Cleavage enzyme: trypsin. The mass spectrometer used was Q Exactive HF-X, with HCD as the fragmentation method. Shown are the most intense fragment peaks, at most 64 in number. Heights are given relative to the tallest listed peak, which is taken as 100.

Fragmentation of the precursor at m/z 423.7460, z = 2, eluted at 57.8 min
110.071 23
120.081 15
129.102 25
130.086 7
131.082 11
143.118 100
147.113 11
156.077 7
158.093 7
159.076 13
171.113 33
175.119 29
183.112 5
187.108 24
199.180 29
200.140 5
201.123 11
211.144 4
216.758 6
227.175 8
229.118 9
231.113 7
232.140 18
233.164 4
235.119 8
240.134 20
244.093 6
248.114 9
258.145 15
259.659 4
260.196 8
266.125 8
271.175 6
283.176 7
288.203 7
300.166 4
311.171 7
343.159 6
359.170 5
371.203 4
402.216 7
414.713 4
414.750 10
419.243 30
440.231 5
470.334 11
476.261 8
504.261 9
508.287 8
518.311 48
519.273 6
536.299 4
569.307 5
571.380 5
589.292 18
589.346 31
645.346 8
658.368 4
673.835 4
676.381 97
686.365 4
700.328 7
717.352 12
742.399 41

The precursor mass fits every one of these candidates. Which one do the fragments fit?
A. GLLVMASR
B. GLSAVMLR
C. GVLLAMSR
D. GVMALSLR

Answer: B (GLSAVMLR).

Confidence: 99%
Matched peaks: 131.082 is int SA-CO; 143.118 is a2; 158.093 is y1-NH3; 159.076 is int SA; 171.113 is b2; 175.119 is y1; 183.112 is int LS-H2O; 201.123 is int LS; 240.134 is b3-H2O; 258.145 is b3; 259.659 is y4++; 271.175 is y2-NH3; 288.203 is y2; 311.171 is b4-H2O; 402.216 is y3-NH3; 419.243 is y3; 518.311 is y4; 589.346 is y5; 658.368 is y6-H2O; 676.381 is y6